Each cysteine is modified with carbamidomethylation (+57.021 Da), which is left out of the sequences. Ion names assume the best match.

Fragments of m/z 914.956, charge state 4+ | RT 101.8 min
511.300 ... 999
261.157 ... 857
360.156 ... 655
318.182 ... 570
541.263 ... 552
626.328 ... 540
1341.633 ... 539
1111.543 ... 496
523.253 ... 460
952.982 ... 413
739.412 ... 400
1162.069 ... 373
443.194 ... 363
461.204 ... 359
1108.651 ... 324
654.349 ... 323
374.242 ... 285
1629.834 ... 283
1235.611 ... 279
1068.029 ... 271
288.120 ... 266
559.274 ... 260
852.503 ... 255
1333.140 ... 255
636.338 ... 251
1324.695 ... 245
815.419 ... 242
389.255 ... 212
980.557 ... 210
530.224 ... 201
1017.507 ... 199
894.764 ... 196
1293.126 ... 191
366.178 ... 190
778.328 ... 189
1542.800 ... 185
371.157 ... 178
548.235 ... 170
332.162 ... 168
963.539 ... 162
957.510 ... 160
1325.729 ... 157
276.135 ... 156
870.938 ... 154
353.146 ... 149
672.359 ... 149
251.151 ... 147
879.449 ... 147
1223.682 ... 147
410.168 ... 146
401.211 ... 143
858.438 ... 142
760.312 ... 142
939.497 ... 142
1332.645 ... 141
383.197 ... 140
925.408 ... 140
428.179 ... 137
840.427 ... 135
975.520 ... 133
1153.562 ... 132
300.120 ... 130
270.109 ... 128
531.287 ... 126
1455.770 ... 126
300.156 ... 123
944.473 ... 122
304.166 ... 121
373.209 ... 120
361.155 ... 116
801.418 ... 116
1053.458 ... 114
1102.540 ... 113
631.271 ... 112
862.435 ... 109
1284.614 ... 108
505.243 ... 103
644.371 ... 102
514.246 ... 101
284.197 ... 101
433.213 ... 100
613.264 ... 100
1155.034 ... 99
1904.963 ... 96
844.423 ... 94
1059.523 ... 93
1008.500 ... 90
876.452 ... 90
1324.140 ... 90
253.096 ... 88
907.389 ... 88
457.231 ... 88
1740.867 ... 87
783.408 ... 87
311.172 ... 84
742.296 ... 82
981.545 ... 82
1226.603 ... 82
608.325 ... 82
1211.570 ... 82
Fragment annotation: 261.157 (y2 +NK), 374.242 (y3 +I), 511.300 (y4 +H), 626.328 (y5 +D), 739.412 (y6 +I), 852.503 (y7 +I), 980.557 (y8 +Q), 1108.651 (y9 +K), 1223.682 (y10 +D), 1455.770 (y12 +MT), 1542.800 (y13 +S), 1629.834 (y14 +S), 815.419 (y14²⁺), 879.449 (y15²⁺ +Q), 1904.963 (y16 +F), 952.982 (y16²⁺), 1017.507 (y17²⁺ +E), 1068.029 (y18²⁺ +T), 1111.543 (y19²⁺ +S), 1162.069 (y20²⁺ +T), 1235.611 (y21²⁺ +F), 1293.126 (y22²⁺ +D), 1341.633 (y23²⁺ +P), 894.764 (y23³⁺), 559.274 (b6), 672.359 (b7 +I), 876.452 (b9 +FG), 975.520 (b10 +V), 963.539 (y8-NH3), 1740.867 (y15-NH3), 870.938 (y15-NH3²⁺), 944.473 (y16-NH3²⁺), 1008.500 (y17-H2O²⁺), 1059.523 (y18-NH3²⁺), 1102.540 (y19-H2O²⁺), 1153.562 (y20-NH3²⁺), 1226.603 (y21-H2O²⁺), 1284.614 (y22-NH3²⁺), 1332.645 (y23-H2O²⁺), 1333.140 (y23-NH3²⁺), 371.157 (b4-H2O), 428.179 (b5-H2O), 541.263 (b6-H2O), 654.349 (b7-H2O), 801.418 (b8-H2O), 858.438 (b9-H2O), 957.510 (b10-H2O), 251.151 (HI internal), 253.096 (DH internal), 270.109 (TEG-H2O internal), 276.135 (FQ internal), 284.197 (GLI internal), 288.120 (TEG internal), 300.156 (EGL internal), 304.166 (FGV internal), 318.182 (IFG internal), 360.156 (PDF internal), 366.178 (IDH internal), 461.204 (PDFT internal), 548.235 (PDFTS internal)
Candidates:
1. GTTEGLIFGVPDFTSTEFQSSMTDKQIIDHINK (confidence 0.98)
Modified residues: none | Formula: C161H250N40O55S | Cleavages seen: 24 of 32 | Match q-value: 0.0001 | Protein: Class I small soluble cyt c (naxS, Q1Q7P3) | Taxon: Kuenenia stuttgartiensis | Residues the ladder does not order: G1-L6, F8-G9, M22-T23, N32-K33

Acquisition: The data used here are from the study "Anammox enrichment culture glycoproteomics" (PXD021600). The study's record names Candidatus Kuenenia stuttgartensis and Candidatus Brocadia sapporoensis. The sample: material: enrichment culture biomass. Peptides were produced with trypsin as the protease. The measurements used Q Exactive as the mass spectrometer and HCD for fragmentation.